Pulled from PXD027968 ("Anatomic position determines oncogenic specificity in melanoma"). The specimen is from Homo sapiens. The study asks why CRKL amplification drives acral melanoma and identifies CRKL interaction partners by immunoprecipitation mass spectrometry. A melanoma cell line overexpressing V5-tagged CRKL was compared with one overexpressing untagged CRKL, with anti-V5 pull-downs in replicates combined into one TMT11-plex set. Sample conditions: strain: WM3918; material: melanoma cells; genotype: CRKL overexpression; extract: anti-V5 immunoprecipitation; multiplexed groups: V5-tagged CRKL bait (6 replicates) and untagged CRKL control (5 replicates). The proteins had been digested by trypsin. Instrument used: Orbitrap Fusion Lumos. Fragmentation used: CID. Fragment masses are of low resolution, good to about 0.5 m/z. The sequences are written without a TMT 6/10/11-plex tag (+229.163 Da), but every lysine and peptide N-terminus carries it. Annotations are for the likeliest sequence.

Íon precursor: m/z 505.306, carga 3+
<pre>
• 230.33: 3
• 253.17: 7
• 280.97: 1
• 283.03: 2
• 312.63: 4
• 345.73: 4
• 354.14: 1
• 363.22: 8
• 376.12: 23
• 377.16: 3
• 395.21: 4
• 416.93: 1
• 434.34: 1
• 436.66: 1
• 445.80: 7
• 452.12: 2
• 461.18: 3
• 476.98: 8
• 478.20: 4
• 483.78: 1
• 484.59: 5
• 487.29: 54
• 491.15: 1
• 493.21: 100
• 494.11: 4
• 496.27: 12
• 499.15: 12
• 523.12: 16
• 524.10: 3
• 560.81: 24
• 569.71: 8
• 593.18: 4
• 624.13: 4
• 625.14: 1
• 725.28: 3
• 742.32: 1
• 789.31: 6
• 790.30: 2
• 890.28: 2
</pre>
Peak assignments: 376.12 (y1) | 523.12 (y2) | 624.13 (y3) | 312.63 (y3^2) | 725.28 (y4) | 363.22 (y4^2) | 461.18 (y6^2) | 593.18 (b3) | 345.73 (b4^2) | 789.31 (b5) | 395.21 (b5^2) | 890.28 (b6) | 445.80 (b6^2) | 496.27 (b7^2) | 569.71 (b8^2) | 487.29 (b7-H2O^2) | 560.81 (b8-H2O^2) | 499.15 (p-H2O^3) | 377.16 (y1+i) | 524.10 (y2+i) | 625.14 (y3+i) | 790.30 (b5+i)
Best hit: TYVPVTTFK (near certain)
Calculated monoisotopic mass: 1512.8958 Da
Explained intensity: 59%
Backbone bonds with an ion: 6 of 8
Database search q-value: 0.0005
Protein match: Large ribosomal subunit protein eL31 (RPL31, P62899)
Specificity: one end was not made by the enzyme